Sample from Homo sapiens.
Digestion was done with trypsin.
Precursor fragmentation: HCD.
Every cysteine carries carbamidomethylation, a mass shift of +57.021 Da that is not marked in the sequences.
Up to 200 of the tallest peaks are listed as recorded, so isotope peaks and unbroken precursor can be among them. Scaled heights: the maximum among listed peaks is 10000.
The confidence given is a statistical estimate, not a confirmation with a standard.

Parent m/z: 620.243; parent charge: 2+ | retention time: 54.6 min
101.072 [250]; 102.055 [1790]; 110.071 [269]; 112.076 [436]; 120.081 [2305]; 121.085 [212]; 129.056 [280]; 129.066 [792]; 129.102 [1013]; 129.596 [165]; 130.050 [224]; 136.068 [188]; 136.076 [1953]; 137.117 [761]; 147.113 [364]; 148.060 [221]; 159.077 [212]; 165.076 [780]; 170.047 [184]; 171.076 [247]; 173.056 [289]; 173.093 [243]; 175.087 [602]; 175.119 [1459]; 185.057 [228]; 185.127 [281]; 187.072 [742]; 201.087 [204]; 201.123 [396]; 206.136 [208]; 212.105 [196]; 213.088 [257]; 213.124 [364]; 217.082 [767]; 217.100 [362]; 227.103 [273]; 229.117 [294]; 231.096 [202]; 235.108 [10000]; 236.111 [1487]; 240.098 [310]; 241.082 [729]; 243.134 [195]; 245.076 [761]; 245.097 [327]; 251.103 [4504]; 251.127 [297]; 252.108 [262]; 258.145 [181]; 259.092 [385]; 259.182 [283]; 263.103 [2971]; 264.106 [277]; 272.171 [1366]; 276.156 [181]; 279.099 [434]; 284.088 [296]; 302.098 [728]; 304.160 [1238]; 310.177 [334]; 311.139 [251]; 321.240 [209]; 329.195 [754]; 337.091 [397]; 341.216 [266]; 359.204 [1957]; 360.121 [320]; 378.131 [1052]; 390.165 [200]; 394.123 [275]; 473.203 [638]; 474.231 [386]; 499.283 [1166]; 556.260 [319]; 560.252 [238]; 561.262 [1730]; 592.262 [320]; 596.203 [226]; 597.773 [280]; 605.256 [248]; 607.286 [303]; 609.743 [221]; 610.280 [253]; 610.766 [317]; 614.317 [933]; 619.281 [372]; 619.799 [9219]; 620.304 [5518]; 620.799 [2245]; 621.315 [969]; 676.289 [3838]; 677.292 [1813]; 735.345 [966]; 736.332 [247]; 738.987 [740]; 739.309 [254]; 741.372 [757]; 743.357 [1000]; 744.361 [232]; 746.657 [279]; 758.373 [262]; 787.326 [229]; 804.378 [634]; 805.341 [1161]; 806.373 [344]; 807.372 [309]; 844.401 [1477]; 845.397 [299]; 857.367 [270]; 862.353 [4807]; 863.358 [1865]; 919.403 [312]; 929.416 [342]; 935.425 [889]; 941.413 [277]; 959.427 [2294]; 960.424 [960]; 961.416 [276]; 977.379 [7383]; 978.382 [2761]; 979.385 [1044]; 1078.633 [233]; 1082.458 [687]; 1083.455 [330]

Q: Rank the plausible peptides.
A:
1. DFDGEDSDSPR (almost certain)

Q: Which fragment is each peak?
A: 102.06 = imm. E; 120.08 = imm. F; 121.09 = imm. F isotope; 159.08 = internal GE-CO; 173.06 = internal DG; 175.12 = y1; 187.07 = internal GE; 217.08 = internal ED-CO; 235.11 = a2; 236.11 = a2 isotope; 245.08 = internal ED; 263.10 = b2; 264.11 = b2 isotope; 272.17 = y2; 284.09 = internal DGE-H2O; 302.10 = internal DGE; 359.20 = y3; 360.12 = b3-H2O; 378.13 = b3; 474.23 = y4; 561.26 = y5; 676.29 = y6; 677.29 = y6 isotope; 787.33 = y7-H2O; 862.35 = y8; 863.36 = y8 isotope; 977.38 = y9; 978.38 = y9 isotope; 979.39 = y9 2nd isotope

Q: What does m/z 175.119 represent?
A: The ion observed at m/z 175.119 is y1. It represents the last residue (R), charge 1+.

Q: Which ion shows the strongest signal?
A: The ion a2 gives the peak at m/z 235.108; it corresponds to the first 2 residues (DF), charge 1+, minus CO.

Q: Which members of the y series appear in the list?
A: y1, y2, y3, y4, y5, y6, y8 and y9.